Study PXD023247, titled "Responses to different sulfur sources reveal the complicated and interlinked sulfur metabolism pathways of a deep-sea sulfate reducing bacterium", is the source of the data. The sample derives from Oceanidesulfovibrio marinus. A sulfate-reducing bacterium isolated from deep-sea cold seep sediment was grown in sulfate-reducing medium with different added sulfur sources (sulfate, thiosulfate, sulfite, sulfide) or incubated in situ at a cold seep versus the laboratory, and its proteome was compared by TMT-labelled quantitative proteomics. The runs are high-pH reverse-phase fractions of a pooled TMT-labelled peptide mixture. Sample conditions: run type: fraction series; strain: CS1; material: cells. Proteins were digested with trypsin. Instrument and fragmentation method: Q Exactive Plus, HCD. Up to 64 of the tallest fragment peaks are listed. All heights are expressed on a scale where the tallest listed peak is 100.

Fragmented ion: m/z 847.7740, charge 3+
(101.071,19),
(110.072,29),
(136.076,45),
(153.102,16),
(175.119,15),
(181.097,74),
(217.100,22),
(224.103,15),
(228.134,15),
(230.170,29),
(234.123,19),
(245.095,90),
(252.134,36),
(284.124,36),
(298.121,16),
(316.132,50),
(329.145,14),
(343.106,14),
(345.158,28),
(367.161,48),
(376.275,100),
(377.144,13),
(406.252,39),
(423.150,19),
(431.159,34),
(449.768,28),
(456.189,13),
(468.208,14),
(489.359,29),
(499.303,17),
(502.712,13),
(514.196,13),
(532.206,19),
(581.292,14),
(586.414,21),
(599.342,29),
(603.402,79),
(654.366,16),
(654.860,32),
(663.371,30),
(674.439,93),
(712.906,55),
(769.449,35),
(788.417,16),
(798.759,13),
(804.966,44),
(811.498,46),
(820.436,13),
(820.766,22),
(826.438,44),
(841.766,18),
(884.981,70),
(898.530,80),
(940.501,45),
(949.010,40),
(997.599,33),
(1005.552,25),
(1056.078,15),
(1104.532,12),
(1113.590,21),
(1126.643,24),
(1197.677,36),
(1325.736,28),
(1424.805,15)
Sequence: M[+15.9949]PADTLQC[+57.0215]ALVQAEVSHANIK[+229.1629] [secure]
Theoretical neutral mass: 2540.2930 Da
Bond coverage: 20 of 20
Observed mass: 2540.300 Da
Fragment matches: 376.28 = y1+ | 674.44 = y4+ | 245.10 = b2+ | 898.53 = y6+ | 603.40 = y3+ | 181.10 = b2-CH4SO+ | 884.98 = y14++ | 712.91 = y11++ | 316.13 = b3+ | 367.16 = b4-CH4SO+ | 811.50 = y5+ | 940.50 = y15-NH3++ | 804.97 = y13++ | 826.44 = precursor-CH4SO+++ | 949.01 = y15++ | 406.25 = y5++ | 252.13 = b3-CH4SO+ | 284.12 = int. PAD | 1197.68 = y9+ | 769.45 = y12++ | 431.16 = b4+ | 997.60 = y7+ | 654.86 = y10-NH3++ | 663.37 = y10++ | 489.36 = y2+ | 599.34 = y9++ | 110.07 = H immonium | 230.17 = whole tag | 1325.74 = y10+ | 345.16 = int. C[+57.0215]AL | 449.77 = y6++ | 1005.55 = y16++ | 1126.64 = y8+ | 217.10 = a2+ | 1113.59 = y18++ | 532.21 = b5+ | 101.07 = Q immonium | 841.77 = precursor-H2O+++ | 499.30 = y7++ | 298.12 = b3-H2O+ | 654.37 = y10-H2O++ | 1424.81 = y11+ | 228.13 = int. VQ | 1056.08 = y17++ | 329.15 = int. QAE | 581.29 = b6-CH4SO+ | 468.21 = b5-CH4SO+ | 514.20 = b5-H2O+ | 798.76 = y20+++